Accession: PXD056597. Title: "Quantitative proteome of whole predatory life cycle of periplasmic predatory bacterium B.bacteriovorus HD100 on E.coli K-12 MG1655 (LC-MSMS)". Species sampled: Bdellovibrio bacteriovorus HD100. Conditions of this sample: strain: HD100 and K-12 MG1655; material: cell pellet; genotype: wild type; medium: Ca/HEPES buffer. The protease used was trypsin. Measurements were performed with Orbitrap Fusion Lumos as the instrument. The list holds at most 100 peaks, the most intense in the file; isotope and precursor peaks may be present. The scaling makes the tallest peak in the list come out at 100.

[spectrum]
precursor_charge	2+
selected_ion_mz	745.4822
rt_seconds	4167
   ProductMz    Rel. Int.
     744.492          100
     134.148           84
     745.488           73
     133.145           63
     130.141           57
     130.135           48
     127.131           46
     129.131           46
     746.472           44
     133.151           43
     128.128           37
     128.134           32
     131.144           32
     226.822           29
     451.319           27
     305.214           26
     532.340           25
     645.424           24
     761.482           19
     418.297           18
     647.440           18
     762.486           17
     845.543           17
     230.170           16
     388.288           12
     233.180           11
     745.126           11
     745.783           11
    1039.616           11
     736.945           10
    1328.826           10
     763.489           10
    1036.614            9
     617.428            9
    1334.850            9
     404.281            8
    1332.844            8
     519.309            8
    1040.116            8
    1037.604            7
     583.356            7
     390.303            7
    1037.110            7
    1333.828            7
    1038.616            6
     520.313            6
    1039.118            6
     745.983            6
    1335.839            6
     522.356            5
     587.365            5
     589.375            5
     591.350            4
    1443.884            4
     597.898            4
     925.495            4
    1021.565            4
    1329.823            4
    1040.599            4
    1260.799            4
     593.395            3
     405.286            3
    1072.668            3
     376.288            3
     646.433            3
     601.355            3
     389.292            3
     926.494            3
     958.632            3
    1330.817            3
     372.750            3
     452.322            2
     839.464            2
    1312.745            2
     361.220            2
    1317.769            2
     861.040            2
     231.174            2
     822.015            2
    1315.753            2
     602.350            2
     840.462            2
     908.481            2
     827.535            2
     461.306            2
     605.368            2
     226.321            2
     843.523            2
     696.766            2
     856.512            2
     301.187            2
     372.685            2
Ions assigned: y1 = 451.319 | y3 = 647.440 | y4++ = 372.750 | y5 = 845.543 | y6 = 958.632 | y7 = 1072.668 | b1 = 418.297 | b2 = 532.340 | b3 = 645.424 | b5 = 843.523 | y5-H2O = 827.535 | a1 = 390.303 | a3 = 617.428 | cleaved tag = 305.214 | reporter ion = 127.131 | reporter ion = 128.128 | reporter ion = 128.134 | reporter ion = 129.131 | reporter ion = 130.135 | reporter ion = 130.141 | reporter ion = 131.144 | reporter ion = 133.145 | reporter ion = 133.151 | reporter ion = 134.148 | y1 M+1 = 452.322 | b3 M+1 = 646.433
Interpretation: (+304.21)-LNITPPVK(+304.21) - 0.99
Modifications: a TMTpro tag on the N-terminus and a TMTpro tag on K8 | Molecular formula: C57[13C]14H122N12[15N]4O17 | Protein match: Cell morphology protein (Bd2392, Q6MKJ6) | Protein positions: 220-227 | Precursor neutral mass: 1488.950 Da | Residues the ladder does not order: P6-V7